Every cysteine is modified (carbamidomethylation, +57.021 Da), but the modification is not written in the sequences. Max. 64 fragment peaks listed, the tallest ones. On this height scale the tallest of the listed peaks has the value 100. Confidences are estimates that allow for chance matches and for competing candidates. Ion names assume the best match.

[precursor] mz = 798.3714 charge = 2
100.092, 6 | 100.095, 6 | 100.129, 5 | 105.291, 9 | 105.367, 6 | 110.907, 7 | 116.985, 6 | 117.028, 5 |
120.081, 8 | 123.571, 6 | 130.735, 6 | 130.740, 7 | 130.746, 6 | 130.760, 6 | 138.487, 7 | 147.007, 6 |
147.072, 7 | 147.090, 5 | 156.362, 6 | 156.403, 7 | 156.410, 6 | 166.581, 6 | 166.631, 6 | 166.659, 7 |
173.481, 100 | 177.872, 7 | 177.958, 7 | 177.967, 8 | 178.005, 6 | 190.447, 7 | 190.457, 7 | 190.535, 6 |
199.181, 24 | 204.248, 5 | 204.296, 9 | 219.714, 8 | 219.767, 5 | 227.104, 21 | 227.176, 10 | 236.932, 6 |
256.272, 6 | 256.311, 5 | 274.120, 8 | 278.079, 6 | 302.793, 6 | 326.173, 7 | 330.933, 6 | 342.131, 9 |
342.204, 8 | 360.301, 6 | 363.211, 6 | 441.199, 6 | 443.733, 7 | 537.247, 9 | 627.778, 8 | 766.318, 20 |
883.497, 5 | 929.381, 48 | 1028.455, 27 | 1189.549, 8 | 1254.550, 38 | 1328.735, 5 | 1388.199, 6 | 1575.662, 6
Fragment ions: 537.247 y4 | 766.318 y6 +ND | 929.381 y7 +Y | 1028.455 y8 +V | 1254.550 y10 +PE | 627.778 y10^2 | 227.176 b2 +LL | 342.204 b3 +D | 199.181 a2 | 326.173 internal LDP | 342.131 internal DPE | 441.199 internal DPEV
Top candidate: LLDPEVYNDTTCR
Probability: 99%
Modified residues: only the fixed ones; Formula: C67H106N18O25S; Precursor error: -0.9 ppm; Explained intensity: 33%; Bond coverage: 6 of 12; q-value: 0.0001

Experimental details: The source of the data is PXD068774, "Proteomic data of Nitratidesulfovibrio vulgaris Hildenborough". organism=Nitratidesulfovibrio vulgaris str. Hildenborough. Conditions of this sample: strain: Hildenborough DSM 644; material: whole cell pellet; treatment: no sulfamethoxazole; dose: 0 µM; medium: hydrogen, acetate, sulfate; time: day 31, late stationary phase; extract: tryptic digest of crude extract. Digested with trypsin. Tandem mass spectra were obtained on Orbitrap Fusion by means of HCD fragmentation.